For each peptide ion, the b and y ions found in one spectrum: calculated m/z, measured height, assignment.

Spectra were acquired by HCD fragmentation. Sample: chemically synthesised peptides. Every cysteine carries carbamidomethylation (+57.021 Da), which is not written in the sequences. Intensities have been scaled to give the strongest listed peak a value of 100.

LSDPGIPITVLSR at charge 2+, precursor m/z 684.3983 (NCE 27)
201.123	2	b2
262.151	1	y2
316.150	6	b3
375.235	2	y3
393.248	5	y7++
470.225	9	b5
526.827	36	y10++
575.351	3	y5
583.309	41	b6
688.435	1	y6
785.488	100	y7
898.572	2	y8
955.594	3	y9
1052.646	11	y10
1167.673	2	y11

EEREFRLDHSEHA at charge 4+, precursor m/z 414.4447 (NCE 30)
222.098	1	y4++
227.114	29	y2
290.627	12	y5++
356.156	5	y3
359.177	3	b8+++
371.181	32	y9+++
404.683	4	y7++
404.863	12	b9+++
415.194	15	b3
424.206	4	b6++
433.874	3	b10+++
443.188	38	y4
466.229	2	y11+++
476.888	3	b11+++
480.749	2	b7++
509.243	6	y12+++
522.575	8	b12+++
538.262	100	b8++
544.236	19	b4
580.247	2	y5
606.791	13	b9++
650.307	7	b10++
714.829	22	b11++

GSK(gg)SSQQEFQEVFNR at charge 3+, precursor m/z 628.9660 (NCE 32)
145.061	5	b2
175.119	13	y1
268.153	2	y4++
289.162	15	y2
345.164	7	b6++
387.199	18	b3
396.704	2	y6++
409.194	6	b7++
436.230	63	y3
470.238	3	y7++
473.715	4	b8++
474.231	12	b4
535.299	65	y4
547.249	2	b9++
561.263	5	b5
664.341	100	y5
689.321	15	b6
792.400	85	y6
817.380	11	b7
870.919	1	y13++
939.468	67	y7
946.422	17	b8
1068.511	26	y8
1093.491	5	b9
1196.569	5	y9
1221.549	1	b10

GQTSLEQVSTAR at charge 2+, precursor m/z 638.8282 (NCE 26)
175.119	12	y1
186.087	62	b2
246.156	16	y2
287.135	23	b3
347.204	32	y3
374.167	10	b4
434.236	61	y4
452.248	4	y8++
487.251	7	b5
495.764	2	y9++
533.304	35	y5
546.288	24	y10++
616.294	6	b6
661.363	52	y6
744.352	4	b7
790.405	100	y7
843.421	9	b8
903.489	51	y8
930.453	3	b9
990.521	86	y9
1031.500	5	b10
1091.569	90	y10

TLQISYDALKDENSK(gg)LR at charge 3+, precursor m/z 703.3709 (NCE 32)
175.119	12	y1
215.139	41	b2
288.203	8	y2
343.198	35	b3
456.282	3	b4
530.341	6	y3
552.294	23	y8++
608.836	11	y9++
617.373	14	y4
644.354	28	y10++
701.868	28	y11++
731.416	19	y5
783.400	26	y12++
826.916	100	y13++
860.458	29	y6
883.458	63	y14++
947.487	37	y15++
975.485	74	y7
1103.580	53	y8
1216.664	19	y9
1287.702	12	y10
1402.729	7	y11
1565.792	3	y12
1652.824	6	y13

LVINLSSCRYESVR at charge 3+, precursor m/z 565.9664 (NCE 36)
175.119	17	y1
213.160	22	b2
361.219	9	y3
490.262	2	y4
528.748	6	y8++
572.264	18	y9++
628.806	18	y10++
653.325	5	y5
685.828	55	y11++
742.370	100	y12++
791.904	16	y13++

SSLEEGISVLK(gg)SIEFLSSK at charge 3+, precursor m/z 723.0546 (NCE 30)
147.113	6	y1
175.071	36	b2
234.145	13	y2
288.155	13	b3
321.177	41	y3
412.232	2	y7++
417.198	18	b4
434.261	16	y4
546.241	8	b5
576.817	42	y9++
581.329	35	y5
603.262	6	b6
629.338	6	b11++
633.359	44	y10++
672.854	2	b12++
682.893	11	y11++
710.372	72	y6
716.346	9	b7
726.409	37	y12++
782.951	9	y13++
803.378	4	b8
811.462	50	y14++
823.456	29	y7
875.983	53	y15++
902.447	3	b9
910.488	100	y8
940.504	49	y16++
997.046	27	y17++
1015.531	4	b10
1040.562	4	y18++
1152.626	36	y9
1265.710	25	y10
1364.778	7	y11
1451.810	12	y12

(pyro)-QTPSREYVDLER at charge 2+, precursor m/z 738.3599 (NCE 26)
175.119	40	y1
304.162	3	y2
417.246	100	y3
532.273	7	y4
540.278	2	y8++
553.273	3	b5
586.783	1	b10++
631.341	4	y5
632.320	6	y10++
682.315	4	b6
794.404	8	y6
845.379	3	b7
923.447	6	y7
944.447	7	b8
1059.474	64	b9
1172.558	6	b10
1301.601	17	b11

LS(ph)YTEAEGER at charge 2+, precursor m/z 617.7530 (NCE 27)
175.119	10	y1
281.090	21	b2
361.183	37	y3
396.180	9	y7++
477.712	4	y8++
490.226	31	y4
561.263	74	y5
690.305	74	y6
791.353	100	y7
954.416	47	y8
1121.415	16	y9

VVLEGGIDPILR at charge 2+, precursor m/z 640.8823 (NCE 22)
175.119	5	y1
199.144	52	b2
288.203	3	y2
312.228	28	b3
441.271	28	b4
485.272	5	y9++
498.340	19	y4
541.814	100	y10++
555.314	7	b6
591.348	9	y11++
613.367	28	y5
668.398	10	b7
726.451	10	y6
783.472	25	y7
840.494	81	y8
969.536	48	y9
993.562	1	b10
1082.620	44	y10
1106.646	2	b11

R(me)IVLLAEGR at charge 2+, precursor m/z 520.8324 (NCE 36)
175.119	25	y1
232.140	100	y2
284.208	1	b2
361.183	3	y3
383.277	4	b3
432.220	8	y4
496.361	15	b4
545.304	13	y5
609.445	27	b5
658.388	24	y6
680.482	29	b6
757.457	41	y7
809.524	56	b7
866.546	12	b8
870.541	25	y8

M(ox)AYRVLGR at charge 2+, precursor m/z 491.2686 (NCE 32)
175.119	100	y1
219.080	28	b2
232.140	44	y2
300.701	8	y5++
319.160	8	b5++
345.224	40	y3
382.143	9	b3
382.232	9	y6++
417.751	37	y7++
444.293	77	y4
538.244	8	b4
637.313	10	b5
750.397	16	b6
807.418	33	b7

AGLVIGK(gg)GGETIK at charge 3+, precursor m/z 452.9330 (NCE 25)
129.066	8	b2
147.113	8	y1
242.150	36	b3
260.197	3	y2
341.218	22	b4
361.245	5	y3
423.738	24	y7++
434.256	2	b9++
452.248	61	y8++
454.302	5	b5
490.287	2	y4
508.790	100	y9++
547.309	8	y5
558.325	45	y10++
604.330	60	y6
614.867	17	y11++
643.377	28	y12++
846.468	8	y7
903.489	47	y8
1016.573	13	y9
1115.642	1	y10

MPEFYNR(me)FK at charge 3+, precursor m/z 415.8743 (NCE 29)
147.113	8	y1
294.181	6	y2
358.143	1	b3
371.206	10	y5++
444.740	38	y6++
464.298	8	y3
509.261	37	y7++
557.788	100	y8++
578.341	28	y4
741.404	55	y5
888.473	90	y6
1017.515	52	y7